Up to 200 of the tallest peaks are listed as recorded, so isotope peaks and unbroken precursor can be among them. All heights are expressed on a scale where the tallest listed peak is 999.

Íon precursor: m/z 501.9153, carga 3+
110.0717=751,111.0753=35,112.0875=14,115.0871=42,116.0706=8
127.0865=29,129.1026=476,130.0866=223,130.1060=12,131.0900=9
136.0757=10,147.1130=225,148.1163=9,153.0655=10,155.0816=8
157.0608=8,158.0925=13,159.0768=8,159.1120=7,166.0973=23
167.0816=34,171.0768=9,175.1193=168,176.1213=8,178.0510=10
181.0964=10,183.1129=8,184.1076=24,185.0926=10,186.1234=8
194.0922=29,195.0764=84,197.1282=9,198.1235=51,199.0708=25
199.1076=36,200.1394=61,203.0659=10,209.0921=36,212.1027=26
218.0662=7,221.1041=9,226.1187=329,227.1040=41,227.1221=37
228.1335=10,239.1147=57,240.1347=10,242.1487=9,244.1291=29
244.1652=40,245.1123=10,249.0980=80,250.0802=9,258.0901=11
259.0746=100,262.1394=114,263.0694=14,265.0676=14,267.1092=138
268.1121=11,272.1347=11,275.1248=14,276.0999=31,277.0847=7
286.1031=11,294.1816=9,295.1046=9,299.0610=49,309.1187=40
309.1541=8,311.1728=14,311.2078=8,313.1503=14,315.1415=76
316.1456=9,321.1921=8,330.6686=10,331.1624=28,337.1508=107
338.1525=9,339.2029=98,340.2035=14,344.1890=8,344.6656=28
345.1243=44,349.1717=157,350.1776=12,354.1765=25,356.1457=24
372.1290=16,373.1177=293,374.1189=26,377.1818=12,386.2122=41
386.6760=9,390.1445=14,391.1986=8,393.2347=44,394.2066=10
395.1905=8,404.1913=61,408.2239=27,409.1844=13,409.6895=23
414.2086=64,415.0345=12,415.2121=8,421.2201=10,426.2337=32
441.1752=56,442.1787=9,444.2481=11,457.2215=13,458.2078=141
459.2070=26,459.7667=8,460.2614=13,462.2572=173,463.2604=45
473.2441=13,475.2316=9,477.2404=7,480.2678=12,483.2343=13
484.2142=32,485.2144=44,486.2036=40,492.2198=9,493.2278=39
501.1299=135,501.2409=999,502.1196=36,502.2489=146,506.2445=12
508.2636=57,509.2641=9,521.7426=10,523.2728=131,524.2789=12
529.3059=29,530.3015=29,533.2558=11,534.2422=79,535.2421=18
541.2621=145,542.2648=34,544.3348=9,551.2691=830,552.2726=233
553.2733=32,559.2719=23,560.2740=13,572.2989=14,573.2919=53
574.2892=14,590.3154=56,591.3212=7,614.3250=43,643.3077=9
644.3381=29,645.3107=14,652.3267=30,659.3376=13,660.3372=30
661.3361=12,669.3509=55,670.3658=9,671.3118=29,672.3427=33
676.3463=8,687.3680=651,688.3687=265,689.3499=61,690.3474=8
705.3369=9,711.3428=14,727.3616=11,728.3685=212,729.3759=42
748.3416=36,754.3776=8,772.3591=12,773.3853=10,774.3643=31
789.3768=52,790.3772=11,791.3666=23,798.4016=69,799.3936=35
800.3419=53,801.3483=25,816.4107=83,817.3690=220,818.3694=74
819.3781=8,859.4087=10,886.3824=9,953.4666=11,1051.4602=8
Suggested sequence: [+43.0058]-DRVHHEPQLSDK
P(correct): 0.99
Next best: nothing close
Calculated mass: 1502.7226 Da; Precursor mass error: +1.0 ppm; Matched intensity: 60%; Backbone bonds with an ion: 10 of 11; Species: Homo sapiens; Precursor neutral mass: 1502.724 Da
Annotated peaks: 110.0717 (Imm-H), 111.0753 (Imm-H M+1), 112.0875 (Imm-R-NH3), 129.1026 (y1-H2O), 130.0866 (y1-NH3), 130.1060 (y1-H2O M+1), 131.0900 (y1-NH3 M+1), 147.1130 (y1), 148.1163 (y1 M+1), 198.1235 (int PQ-CO), 199.1076 (int EP-CO), 203.0659 (int SD), 209.0921 (int EP-H2O), 226.1187 (int PQ), 227.1040 (int EP), 227.1221 (int PQ M+1), 239.1147 (int HE-CO), 242.1487 (int QL), 244.1291 (y2-H2O), 245.1123 (y2-NH3), 249.0980 (int HE-H2O), 262.1394 (y2), 267.1092 (int HE), 268.1121 (int HE M+1), 275.1248 (int HH), 315.1415 (b2), 316.1456 (b2 M+1), 331.1624 (y3-H2O), 339.2029 (int PQL), 340.2035 (int PQL M+1), 344.1890 (y6++), 344.6656 (b5++), 349.1717 (y3), 350.1776 (y3 M+1), 386.2122 (a3), 393.2347 (int RVH), 409.1844 (b6++), 414.2086 (b3), 415.2121 (b3 M+1), 426.2337 (int PQLS), 444.2481 (y4-H2O), 462.2572 (y4), 463.2604 (y4 M+1), 477.2404 (y8++), 492.2198 (int HEPQ), 521.7426 (b8++), 523.2728 (a4), 524.2789 (a4 M+1), 533.2558 (b4-H2O), 534.2422 (b4-NH3), 535.2421 (b4-NH3 M+1), 541.2621 (int PQLSD), 542.2648 (int PQLSD M+1), 551.2691 (b4), 552.2726 (b4 M+1), 553.2733 (b4 M+2), 572.2989 (y5-H2O), 573.2919 (y5-NH3), 590.3154 (y5), 591.3212 (y5 M+1), 669.3509 (y6-H2O), 687.3680 (y6), 688.3687 (y6 M+1), 789.3768 (a6), 790.3772 (a6 M+1), 798.4016 (y7-H2O), 800.3419 (b6-NH3), 801.3483 (b6-NH3 M+1), 816.4107 (y7), 817.3690 (b6), 818.3694 (b6 M+1), 819.3781 (b6 M+2), 953.4666 (y8)

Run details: This sample is of Homo sapiens origin. Recorded for this sample: strain: HEK293T; material: cells; method: Q Exactive, data-dependent MS/MS. Proteins were digested with trypsin. Ions fragmented via HCD.